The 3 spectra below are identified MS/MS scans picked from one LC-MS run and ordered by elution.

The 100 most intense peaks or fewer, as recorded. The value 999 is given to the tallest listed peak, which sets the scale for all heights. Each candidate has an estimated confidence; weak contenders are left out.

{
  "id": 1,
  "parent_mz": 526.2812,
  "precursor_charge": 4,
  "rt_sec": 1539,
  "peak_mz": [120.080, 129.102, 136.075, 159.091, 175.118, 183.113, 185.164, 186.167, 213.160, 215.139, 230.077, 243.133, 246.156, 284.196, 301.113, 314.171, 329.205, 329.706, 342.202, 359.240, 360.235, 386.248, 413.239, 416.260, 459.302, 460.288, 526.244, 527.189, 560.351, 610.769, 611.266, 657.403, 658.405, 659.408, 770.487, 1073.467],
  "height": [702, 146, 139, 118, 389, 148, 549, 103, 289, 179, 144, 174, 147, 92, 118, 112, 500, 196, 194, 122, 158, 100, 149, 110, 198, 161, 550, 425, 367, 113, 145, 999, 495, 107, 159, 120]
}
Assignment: INDAEWNKDVFLPTVGKR - highly likely
Modified residues: none
Calculated monoisotopic mass: 2101.0956 Da
Peak labels: y1 = 175.118 | y3 = 360.235 | y4 = 459.302 | y5 = 560.351 | y6 = 657.403 | y6^2 = 329.205 | y7 = 770.487 | internal-ND = 230.077 | internal-NDA = 301.113 | F immonium = 120.080 | W immonium = 159.091 | y6^2 M+1 = 329.706 | y6 M+1 = 658.405 | y6 M+2 = 659.408

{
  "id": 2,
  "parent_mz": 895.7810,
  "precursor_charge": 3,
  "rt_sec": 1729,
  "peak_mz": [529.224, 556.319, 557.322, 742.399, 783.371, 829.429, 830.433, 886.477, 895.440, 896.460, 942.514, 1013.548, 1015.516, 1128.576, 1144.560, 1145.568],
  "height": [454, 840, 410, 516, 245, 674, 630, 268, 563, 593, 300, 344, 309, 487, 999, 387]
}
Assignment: SPADRFIVEEPSTQDAISWGPINR - highly likely
Modified residues: none
Calculated monoisotopic mass: 2684.3194 Da
Peak labels: y5 = 556.319 | y6 = 742.399 | y7 = 829.429 | y8 = 942.514 | y9 = 1013.548 | y10 = 1128.576 | b8 = 886.477 | b9 = 1015.516 | b10 = 1144.560 | internal-PSTQD = 529.224 | y5 M+1 = 557.322 | y7 M+1 = 830.433 | b10 M+1 = 1145.568

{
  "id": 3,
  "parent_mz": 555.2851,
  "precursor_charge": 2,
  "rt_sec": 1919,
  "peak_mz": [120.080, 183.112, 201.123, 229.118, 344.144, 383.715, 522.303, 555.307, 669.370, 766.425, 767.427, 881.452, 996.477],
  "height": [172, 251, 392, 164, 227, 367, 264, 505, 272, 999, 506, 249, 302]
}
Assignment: LDDPFSLFR - almost certain
Modified residues: none
Calculated monoisotopic mass: 1108.5553 Da
Peak labels: y4 = 522.303 | y5 = 669.370 | y6 = 766.425 | y6^2 = 383.715 | y7 = 881.452 | y8 = 996.477 | b2 = 229.118 | b3 = 344.144 | a2 = 201.123 | F immonium = 120.080 | y6 M+1 = 767.427

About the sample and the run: Metaproteomic analysis of biological traces recovered from historical garments to identify proteins from humans, microbes and other organisms. Thirteen textile samples were analysed. Sample conditions: material: biological traces on historical clothing; extract: SDS-PAGE single band, trypsin digest. Digestion of the proteins employed trypsin. These spectra were measured on Orbitrap Astral.